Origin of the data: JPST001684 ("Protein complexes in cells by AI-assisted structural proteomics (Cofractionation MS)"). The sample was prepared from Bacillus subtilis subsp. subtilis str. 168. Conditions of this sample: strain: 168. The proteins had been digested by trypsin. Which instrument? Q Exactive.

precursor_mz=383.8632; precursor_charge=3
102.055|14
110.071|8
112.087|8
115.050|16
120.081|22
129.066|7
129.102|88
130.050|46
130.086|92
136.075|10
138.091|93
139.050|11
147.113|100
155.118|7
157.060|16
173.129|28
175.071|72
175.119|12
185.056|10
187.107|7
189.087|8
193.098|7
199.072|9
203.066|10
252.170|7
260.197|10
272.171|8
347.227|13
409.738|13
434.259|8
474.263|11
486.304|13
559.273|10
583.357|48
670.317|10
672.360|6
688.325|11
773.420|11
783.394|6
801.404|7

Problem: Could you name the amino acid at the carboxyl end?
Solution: K, lysine.

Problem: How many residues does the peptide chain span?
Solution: Residue count: 10.

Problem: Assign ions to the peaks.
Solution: 102.055 (Imm-E), 112.087 (Imm-R-NH3), 129.102 (y(1)-H2O), 130.086 (y(1)-NH3), 147.113 (y(1)), 175.071 (a(2)), 185.056 (b(2)-H2O), 203.066 (b(2)), 260.197 (y(2)), 347.227 (y(3)), 409.738 (y(7)^2+), 434.259 (y(4)), 474.263 (y(8)^2+)

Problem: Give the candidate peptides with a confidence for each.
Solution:
1. DSEDRLSSLK (prob. 0.99)

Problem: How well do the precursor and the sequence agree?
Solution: theoretical_mz=383.8631; error=+0.4 ppm.

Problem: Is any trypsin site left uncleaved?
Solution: Missed sites: 1, after R5.

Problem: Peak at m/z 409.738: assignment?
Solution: Peak at m/z 409.738, assigned y(7)^2+: the last 7 residues (DRLSSLK), charge 2+.